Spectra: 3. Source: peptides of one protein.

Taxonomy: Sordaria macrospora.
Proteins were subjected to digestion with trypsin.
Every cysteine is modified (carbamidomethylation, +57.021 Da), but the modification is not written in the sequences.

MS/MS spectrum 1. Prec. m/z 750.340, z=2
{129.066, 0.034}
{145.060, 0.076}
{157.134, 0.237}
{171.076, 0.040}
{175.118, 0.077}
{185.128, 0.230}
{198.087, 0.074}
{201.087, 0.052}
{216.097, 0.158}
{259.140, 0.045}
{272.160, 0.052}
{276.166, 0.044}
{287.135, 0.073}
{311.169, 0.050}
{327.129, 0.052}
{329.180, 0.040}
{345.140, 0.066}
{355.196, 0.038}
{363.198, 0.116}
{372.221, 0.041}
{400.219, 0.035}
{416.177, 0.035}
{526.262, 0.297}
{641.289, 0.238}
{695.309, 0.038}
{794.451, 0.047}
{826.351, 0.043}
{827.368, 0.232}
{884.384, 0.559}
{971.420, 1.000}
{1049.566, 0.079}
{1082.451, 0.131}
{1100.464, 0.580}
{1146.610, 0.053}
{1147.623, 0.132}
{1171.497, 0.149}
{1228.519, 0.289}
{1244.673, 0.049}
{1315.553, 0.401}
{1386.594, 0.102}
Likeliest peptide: LASGAESGWDYSTR, 99%
Identified fragments: 175.118 [y(1)], 276.166 [y(2)], 363.198 [y(3)], 526.262 [y(4)], 641.289 [y(5)], 827.368 [y(6)], 884.384 [y(7)], 971.420 [y(8)], 1100.464 [y(9)], 1171.497 [y(10)], 1228.519 [y(11)], 1315.553 [y(12)], 1386.594 [y(13)], 185.128 [b(2)], 272.160 [b(3)], 329.180 [b(4)], 400.219 [b(5)], 259.140 [y(2)-17], 1082.451 [y(9)-18], 311.169 [b(4)-18], 157.134 [a(2)], 372.221 [a(5)], 129.066 [internal GA], 145.060 [internal SG], 198.087 [internal ASG-18], 201.087 [internal AE], 216.097 [internal ASG], 287.135 [internal ASGA], 345.140 [internal SGAE]

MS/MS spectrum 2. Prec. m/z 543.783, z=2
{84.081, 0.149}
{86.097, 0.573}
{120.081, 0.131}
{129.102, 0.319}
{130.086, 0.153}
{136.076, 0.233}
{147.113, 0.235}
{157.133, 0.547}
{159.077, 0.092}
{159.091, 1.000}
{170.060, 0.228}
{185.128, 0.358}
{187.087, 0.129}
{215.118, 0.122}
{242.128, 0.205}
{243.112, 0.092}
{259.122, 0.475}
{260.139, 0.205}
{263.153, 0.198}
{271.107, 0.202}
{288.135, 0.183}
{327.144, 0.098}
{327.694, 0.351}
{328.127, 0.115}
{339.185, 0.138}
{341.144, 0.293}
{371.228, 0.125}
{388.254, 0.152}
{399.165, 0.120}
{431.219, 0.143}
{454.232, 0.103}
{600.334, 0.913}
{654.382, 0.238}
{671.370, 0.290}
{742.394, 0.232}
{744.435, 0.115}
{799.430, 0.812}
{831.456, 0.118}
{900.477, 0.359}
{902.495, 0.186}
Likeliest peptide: WTGAAPDQLK, 99%
Identified fragments: 147.113 [y(1)], 388.254 [y(3)], 600.334 [y(5)], 671.370 [y(6)], 799.430 [y(8)], 900.477 [y(9)], 288.135 [b(2)], 129.102 [y(1)-18], 130.086 [y(1)-17], 371.228 [y(3)-17], 327.144 [b(3)-18], 260.139 [a(2)], 159.077 [internal TG], 341.144 [internal PDQ], 454.232 [internal PDQL], 84.081 [K-17 immonium], 86.097 [L/I immonium], 159.091 [W immonium]

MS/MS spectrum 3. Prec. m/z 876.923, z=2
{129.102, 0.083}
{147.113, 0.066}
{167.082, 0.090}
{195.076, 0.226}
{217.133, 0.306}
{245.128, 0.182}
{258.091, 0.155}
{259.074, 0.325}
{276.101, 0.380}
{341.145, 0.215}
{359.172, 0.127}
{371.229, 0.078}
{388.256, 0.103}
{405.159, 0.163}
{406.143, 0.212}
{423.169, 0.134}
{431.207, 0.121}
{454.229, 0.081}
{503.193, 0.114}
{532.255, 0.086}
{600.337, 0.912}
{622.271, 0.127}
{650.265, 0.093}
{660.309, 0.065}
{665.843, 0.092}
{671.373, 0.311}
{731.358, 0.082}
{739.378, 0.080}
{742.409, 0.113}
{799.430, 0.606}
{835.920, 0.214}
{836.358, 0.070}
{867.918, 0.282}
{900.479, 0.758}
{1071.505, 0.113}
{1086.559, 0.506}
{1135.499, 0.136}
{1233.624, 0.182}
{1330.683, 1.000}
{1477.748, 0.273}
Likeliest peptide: QM[Oxidation]FPFWTGAAPDQLK, 99%
Identified fragments: 147.113 [y(1)], 388.256 [y(3)], 600.337 [y(5)], 671.373 [y(6)], 742.409 [y(7)], 799.430 [y(8)], 900.479 [y(9)], 1086.559 [y(10)], 1233.624 [y(11)], 1330.683 [y(12)], 665.843 [y(12)^2], 1477.748 [y(13)], 739.378 [y(13)^2], 276.101 [b(2)], 423.169 [b(3)], 129.102 [y(1)-18], 371.229 [y(3)-17], 258.091 [b(2)-18], 259.074 [b(2)-17], 359.172 [b(3)-64], 405.159 [b(3)-18], 406.143 [b(3)-17], 503.193 [b(4)-17], 650.265 [b(5)-17], 1135.499 [b(10)-18], 867.918 [precursor-18^2], 217.133 [internal FP-28], 245.128 [internal FP], 341.145 [internal PDQ], 431.207 [internal PFW], 454.229 [internal PDQL], 532.255 [internal PFWT]

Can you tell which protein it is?
Trehalase (SMACR_00220, A0A8S9A3Y8).

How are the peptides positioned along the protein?
LASGAESGWDYSTR (333-346), QMFPFWTGAAPDQLK (466-480), WTGAAPDQLK (471-480).

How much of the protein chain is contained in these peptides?
Together they cover 29 out of 686 residues (4%).